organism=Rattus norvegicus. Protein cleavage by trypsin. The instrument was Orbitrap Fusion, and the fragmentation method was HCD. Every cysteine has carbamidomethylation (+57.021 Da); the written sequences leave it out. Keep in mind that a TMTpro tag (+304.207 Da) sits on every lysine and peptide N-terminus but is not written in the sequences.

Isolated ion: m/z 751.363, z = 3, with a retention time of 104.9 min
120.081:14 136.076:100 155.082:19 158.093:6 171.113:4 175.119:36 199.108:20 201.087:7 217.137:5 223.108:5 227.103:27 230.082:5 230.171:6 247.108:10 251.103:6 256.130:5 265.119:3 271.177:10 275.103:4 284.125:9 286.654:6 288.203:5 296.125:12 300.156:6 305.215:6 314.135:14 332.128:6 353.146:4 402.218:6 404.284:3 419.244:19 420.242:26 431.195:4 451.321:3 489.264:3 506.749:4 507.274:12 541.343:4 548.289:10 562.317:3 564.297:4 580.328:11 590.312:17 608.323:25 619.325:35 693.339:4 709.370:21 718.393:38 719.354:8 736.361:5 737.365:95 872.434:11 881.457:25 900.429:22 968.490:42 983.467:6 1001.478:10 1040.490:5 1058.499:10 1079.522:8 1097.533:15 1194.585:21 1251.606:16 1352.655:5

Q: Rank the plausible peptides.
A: DSTEYTGPESYVAEMIR
Match confidence: very high, 99%
Other candidates: none

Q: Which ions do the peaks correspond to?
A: 136.076 (immonium Y), 155.082 (internal GP), 158.093 (y1-17), 171.113 (internal VA), 175.119 (y1), 199.108 (internal PE-28), 201.087 (internal AE), 223.108 (internal SY-28), 227.103 (internal PE), 247.108 (internal YT-18), 251.103 (internal SY), 256.130 (internal TGP), 265.119 (internal YT), 271.177 (y2-17), 284.125 (internal GPE), 288.203 (y2), 296.125 (internal PES-18), 300.156 (internal VAE), 305.215 (whole tag), 314.135 (internal PES), 332.128 (internal AEM), 402.218 (y3-17), 419.244 (y3), 420.242 (b1), 431.195 (internal VAEM), 489.264 (b2-18), 507.274 (b2), 548.289 (y4), 580.328 (a3), 590.312 (b3-18), 608.323 (b3), 619.325 (y5), 709.370 (a4), 718.393 (y6), 719.354 (b4-18), 737.365 (b4), 872.434 (a5), 881.457 (y7), 900.429 (b5), 968.490 (y8), 983.467 (b6-18), 1001.478 (b6), 1040.490 (b7-18), 1058.499 (b7), 1079.522 (y9-18), 1097.533 (y9), 1194.585 (y10), 1251.606 (y11), 1352.655 (y12)

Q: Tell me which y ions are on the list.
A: y1, y2, y3, y4, y5, y6, y7, y8, y9, y10, y11 and y12.

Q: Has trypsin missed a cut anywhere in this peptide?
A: There are none.